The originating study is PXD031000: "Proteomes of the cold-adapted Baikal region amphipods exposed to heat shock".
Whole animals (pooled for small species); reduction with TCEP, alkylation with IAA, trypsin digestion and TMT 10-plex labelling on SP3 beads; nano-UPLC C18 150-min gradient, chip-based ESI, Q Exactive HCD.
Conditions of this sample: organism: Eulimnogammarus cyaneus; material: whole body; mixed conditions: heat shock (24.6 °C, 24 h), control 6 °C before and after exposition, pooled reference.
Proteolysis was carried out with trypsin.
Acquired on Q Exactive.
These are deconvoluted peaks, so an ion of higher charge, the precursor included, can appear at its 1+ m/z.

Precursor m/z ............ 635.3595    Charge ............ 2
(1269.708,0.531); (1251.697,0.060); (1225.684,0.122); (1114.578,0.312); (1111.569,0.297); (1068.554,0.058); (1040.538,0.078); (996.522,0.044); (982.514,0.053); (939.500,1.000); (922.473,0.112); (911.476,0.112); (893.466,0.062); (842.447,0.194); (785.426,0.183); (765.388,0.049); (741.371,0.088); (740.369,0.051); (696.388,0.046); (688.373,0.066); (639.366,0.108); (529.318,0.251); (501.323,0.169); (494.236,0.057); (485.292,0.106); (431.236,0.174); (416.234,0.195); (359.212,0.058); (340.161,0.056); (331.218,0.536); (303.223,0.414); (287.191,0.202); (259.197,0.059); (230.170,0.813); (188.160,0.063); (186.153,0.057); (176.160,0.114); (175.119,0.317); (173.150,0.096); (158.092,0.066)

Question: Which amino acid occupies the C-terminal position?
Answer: Arginine, symbol R.

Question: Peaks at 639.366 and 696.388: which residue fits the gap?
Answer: Between the peaks lies a gap of 57.022, matching glycine (G), for which the residue mass is 57.021.

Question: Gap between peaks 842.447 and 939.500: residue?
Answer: The step is 97.053; proline (P) has residue mass 97.053 and matches it.

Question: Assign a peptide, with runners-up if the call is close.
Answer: [TMT6plex]-TPGPGGQSALR (prob. 99%)

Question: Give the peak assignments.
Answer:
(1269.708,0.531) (precursor); (1251.697,0.060) (none); (1225.684,0.122) (none); (1114.578,0.312) (none); (1111.569,0.297) (none); (1068.554,0.058) (none); (1040.538,0.078) (none); (996.522,0.044) (none); (982.514,0.053) (b9); (939.500,1.000) (y10); (922.473,0.112) (y10-NH3); (911.476,0.112) (b8); (893.466,0.062) (b8-H2O); (842.447,0.194) (y9); (785.426,0.183) (y8); (765.388,0.049) (none); (741.371,0.088) (none); (740.369,0.051) (none); (696.388,0.046) (b6); (688.373,0.066) (y7); (639.366,0.108) (b5); (529.318,0.251) (none); (501.323,0.169) (none); (494.236,0.057) (int(PGPGGQ)); (485.292,0.106) (b3); (431.236,0.174) (none); (416.234,0.195) (none); (359.212,0.058) (none); (340.161,0.056) (int(PGGQ)); (331.218,0.536) (b1); (303.223,0.414) (a1); (287.191,0.202) (none); (259.197,0.059) (none); (230.170,0.813) (whole tag); (188.160,0.063) (none); (186.153,0.057) (none); (176.160,0.114) (none); (175.119,0.317) (y1); (173.150,0.096) (none); (158.092,0.066) (y1-NH3)

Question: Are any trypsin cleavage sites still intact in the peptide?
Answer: Count: 0.

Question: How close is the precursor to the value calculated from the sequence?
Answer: A theoretical m/z of 635.3593 puts the error at +0.4 ppm.

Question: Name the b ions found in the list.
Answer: b1, b3, b5, b6, b8 and b9.